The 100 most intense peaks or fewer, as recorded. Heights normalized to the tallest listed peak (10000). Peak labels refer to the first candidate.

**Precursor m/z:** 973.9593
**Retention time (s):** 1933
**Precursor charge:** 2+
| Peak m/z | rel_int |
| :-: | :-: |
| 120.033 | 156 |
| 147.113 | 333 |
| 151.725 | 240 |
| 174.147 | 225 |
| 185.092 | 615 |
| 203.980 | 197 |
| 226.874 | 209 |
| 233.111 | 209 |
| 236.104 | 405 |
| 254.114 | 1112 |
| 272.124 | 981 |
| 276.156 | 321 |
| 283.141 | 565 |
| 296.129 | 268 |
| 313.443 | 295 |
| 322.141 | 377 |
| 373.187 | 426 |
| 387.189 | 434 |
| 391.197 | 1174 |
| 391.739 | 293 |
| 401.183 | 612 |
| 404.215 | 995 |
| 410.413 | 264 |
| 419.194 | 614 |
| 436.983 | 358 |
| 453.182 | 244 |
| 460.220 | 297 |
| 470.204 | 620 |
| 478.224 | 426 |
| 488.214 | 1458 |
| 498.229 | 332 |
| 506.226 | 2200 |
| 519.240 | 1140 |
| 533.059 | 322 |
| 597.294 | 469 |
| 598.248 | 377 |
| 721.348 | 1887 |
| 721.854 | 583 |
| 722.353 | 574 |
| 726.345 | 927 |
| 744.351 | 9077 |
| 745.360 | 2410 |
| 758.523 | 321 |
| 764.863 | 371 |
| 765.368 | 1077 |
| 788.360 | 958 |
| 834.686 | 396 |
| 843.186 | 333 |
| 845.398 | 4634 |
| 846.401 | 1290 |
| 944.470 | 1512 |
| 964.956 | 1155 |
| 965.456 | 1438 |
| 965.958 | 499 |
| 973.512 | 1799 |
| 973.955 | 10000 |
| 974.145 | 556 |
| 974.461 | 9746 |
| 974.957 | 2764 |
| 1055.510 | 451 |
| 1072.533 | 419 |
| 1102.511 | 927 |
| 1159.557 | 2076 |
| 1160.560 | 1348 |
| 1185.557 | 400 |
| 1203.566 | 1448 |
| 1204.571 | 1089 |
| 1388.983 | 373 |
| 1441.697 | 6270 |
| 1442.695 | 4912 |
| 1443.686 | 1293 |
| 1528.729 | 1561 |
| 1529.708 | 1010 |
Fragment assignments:
ion	m/z
y1	147.113
y2	276.156
y3	404.215
y4	519.240
y6	744.351
y7	845.398
y8	944.470
y9	1072.533
y10	1159.557
y13	1441.697
y13 2+	721.348
y14	1528.729
y14 2+	764.863
b2	185.092
b3	272.124
b4	419.194
b5	506.226
b8	788.360
b11	1102.511
b12	1203.566
y3-NH3	387.189
y6-H2O	726.345
y9-NH3	1055.510
b3-H2O	254.114
b4-H2O	401.183
b5-H2O	488.214
b12-H2O	1185.557
a4	391.197
precursor-H2O 2+	964.956
precursor 2+	973.955
int. PGQ	283.141
int. SSF	322.141
int. PGQSQ	498.229
int. PQDQE	598.248
y13 2+ M+1	721.854
y13 2+ M+2	722.353
y6 M+1	745.360
y7 M+1	846.401
precursor-H2O 2+ M+1	965.456
precursor-H2O 2+ M+2	965.958
precursor 2+ M+1	974.461
precursor 2+ M+2	974.957
y10 M+1	1160.560
b12 M+1	1204.571
y13 M+1	1442.695
y13 M+2	1443.686
Rank 1: PSSFSPGQSQVTPQDQEK - 99%
Chemical formula: C82H127N23O32
Mass error: +1.2 ppm
Share of listed intensity explained: 88%
Species: Homo sapiens
Residues the ladder does not order: P1-S2, P6-Q8, P13-Q14

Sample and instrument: Taxon: Homo sapiens. The technique used to fragment the peptides was HCD.